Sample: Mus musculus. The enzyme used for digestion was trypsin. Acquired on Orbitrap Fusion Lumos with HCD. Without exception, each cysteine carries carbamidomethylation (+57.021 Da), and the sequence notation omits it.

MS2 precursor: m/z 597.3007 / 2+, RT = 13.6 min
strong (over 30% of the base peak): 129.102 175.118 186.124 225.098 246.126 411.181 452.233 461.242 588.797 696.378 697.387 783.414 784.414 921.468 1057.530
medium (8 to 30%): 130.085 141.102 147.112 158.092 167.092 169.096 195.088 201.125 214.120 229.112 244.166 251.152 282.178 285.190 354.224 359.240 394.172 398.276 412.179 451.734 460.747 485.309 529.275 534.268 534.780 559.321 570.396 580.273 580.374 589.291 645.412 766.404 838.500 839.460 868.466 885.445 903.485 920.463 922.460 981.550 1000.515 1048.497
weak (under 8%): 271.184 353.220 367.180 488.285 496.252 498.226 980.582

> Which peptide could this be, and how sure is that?
CLHSHAEALR, probability 0.90

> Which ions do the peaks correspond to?
175.118 -> y1, 359.240 -> y3, 488.285 -> y4, 559.321 -> y5, 696.378 -> y6, 783.414 -> y7, 920.463 -> y8, 460.747 -> y8(2+), 411.181 -> b3, 158.092 -> y1-NH3, 451.734 -> y8-H2O(2+), 452.233 -> y8-NH3(2+), 246.126 -> a2

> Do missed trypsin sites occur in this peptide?
There are none.

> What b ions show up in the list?
b3.

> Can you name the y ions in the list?
y1, y3, y4, y5, y6, y7 and y8.